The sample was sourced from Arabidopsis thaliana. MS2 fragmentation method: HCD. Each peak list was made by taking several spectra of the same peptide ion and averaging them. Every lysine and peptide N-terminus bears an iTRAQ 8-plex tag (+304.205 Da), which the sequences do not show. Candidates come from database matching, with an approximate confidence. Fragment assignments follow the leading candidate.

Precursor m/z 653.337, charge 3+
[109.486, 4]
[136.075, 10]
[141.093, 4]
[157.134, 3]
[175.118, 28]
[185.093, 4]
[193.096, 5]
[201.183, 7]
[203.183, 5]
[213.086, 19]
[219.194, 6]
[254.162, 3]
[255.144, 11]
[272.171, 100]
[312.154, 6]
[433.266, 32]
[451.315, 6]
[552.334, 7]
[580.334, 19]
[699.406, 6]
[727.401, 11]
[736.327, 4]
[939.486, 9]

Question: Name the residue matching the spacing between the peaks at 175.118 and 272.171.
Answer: Observed difference: 97.053. Matching residue: proline (P). Residue mass: 97.053.

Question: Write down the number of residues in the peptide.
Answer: Length: 14 residues.

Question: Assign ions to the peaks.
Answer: 175.118 [y_1+] | 272.171 [y_2+] | 736.327 [y_6+] | 433.266 [b_1+] | 580.334 [b_2+] | 727.401 [b_3+] | 939.486 [b_5+] | 254.162 [y_2-H2O+] | 255.144 [y_2-NH3+] | 185.093 [y_3-H2O++] | 552.334 [a_2+] | 699.406 [a_3+] | 213.086 [int(PD)] | 312.154 [int(PDV)] | 136.075 [imm Y]

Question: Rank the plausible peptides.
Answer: QFFPDVAIGYEDPR
Assignment confidence: confident
Runners-up: none

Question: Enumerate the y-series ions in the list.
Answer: y1, y2 and y6.